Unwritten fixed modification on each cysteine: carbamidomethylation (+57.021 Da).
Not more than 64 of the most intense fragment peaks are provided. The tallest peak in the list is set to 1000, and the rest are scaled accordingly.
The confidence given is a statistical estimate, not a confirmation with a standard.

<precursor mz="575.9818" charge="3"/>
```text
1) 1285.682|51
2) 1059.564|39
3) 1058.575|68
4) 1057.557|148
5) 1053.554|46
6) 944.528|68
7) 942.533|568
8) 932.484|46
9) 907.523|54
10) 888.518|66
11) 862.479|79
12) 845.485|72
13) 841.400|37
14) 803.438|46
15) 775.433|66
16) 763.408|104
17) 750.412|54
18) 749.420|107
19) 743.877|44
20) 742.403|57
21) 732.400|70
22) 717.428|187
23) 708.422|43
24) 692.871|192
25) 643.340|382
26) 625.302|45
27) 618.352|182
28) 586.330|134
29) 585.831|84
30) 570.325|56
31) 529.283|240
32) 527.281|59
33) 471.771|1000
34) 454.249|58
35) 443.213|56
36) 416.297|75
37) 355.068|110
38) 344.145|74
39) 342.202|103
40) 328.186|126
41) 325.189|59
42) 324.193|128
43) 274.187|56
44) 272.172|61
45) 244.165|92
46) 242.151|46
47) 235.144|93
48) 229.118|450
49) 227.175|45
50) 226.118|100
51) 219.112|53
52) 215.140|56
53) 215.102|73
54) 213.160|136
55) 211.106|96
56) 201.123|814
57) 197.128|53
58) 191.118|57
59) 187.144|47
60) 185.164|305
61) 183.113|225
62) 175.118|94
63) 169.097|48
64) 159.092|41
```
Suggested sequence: EVLVDIDPQVSDKLR
Conf.: firm, 99%
Theoretical neutral mass: 1724.9309 Da
Error: -4.2 ppm
Share of listed intensity explained: 71%
Cleavages seen: 11 of 14
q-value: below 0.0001
Measured neutral mass: 1724.924 Da
Order taken from the database: E1-V2, S11-D12, K13-L14
Peak identities:
- 175.118: y1
- 185.164: int(VL-CO)
- 201.123: a2
- 211.106: b2-H2O
- 213.160: int(VL)
- 215.102: int(VD)
- 226.118: int(PQ)
- 229.118: b2
- 324.193: b3-H2O
- 325.189: int(PQV)
- 328.186: int(LVD)
- 342.202: b3
- 344.145: int(DID)
- 416.297: y3
- 443.213: int(VDID)
- 471.771: y8++
- 529.283: y9++
- 585.831: y10++
- 618.352: y5
- 643.340: y11++
- 692.871: y12++
- 717.428: y6
- 749.420: y13++
- 845.485: y7
- 942.533: y8
- 1057.557: y9
- 1285.682: y11

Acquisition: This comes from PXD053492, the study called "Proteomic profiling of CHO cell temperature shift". The analysed material came from Cricetulus griseus. Sample conditions: strain: CHO-K1 (monoclonal antibody producing); material: cells; medium: SFM-II; treatment: 37 °C (no shift). Protein cleavage by trypsin. The mass spectrometer used was Orbitrap Eclipse, with HCD as the fragmentation method.